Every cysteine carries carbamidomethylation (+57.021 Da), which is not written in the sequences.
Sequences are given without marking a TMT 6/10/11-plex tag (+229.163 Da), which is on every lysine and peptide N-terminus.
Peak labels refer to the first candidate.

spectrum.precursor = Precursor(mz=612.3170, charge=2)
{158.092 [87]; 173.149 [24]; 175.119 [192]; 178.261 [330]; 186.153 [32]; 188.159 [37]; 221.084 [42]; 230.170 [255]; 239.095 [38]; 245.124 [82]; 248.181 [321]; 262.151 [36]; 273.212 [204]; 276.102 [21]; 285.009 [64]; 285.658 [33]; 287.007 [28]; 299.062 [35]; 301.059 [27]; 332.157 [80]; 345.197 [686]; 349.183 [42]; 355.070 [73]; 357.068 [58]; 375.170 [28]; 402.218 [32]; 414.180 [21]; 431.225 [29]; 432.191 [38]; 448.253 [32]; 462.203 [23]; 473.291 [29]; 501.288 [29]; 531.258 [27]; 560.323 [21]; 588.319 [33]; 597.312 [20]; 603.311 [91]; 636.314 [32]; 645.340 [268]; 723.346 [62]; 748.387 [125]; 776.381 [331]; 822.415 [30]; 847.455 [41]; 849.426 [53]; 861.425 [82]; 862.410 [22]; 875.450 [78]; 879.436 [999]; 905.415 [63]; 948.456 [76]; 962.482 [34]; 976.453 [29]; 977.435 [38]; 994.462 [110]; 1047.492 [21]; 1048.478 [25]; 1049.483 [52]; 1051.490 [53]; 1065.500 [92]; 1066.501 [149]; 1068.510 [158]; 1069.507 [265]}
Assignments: 175.12 [y1 +R], 636.31 [y5], 723.35 [y6 +S], 822.42 [y7 +V], 879.44 [y8 +G], 345.20 [b1 +D], 402.22 [b2 +G], 501.29 [b3 +V], 588.32 [b4 +S], 158.09 [y1-NH3], 861.43 [y8-H2O], 862.41 [y8-NH3], 473.29 [a3], 560.32 [a4], 603.31 [prec-H2O(2+)], 230.17 [whole tag]
Top hit: DGVSEGQFR
P(correct): 90%
PTMs: only the fixed ones | Formula: C49[13C]4H83N14[15N]O18 | Intensity explained: 41% | Bonds covered: 5 of 8 | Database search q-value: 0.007

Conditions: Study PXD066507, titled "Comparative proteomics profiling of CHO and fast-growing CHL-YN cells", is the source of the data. Species sampled: Cricetulus griseus. The sample: tmt channels: CHO-K1-IgG cells, CHL-YN-IgG cells, lung tissue (triplicates); fraction: 23. Digestion enzyme: trypsin. The peptide ions were fragmented by HCD; the mass spectrometer was Orbitrap Fusion Lumos.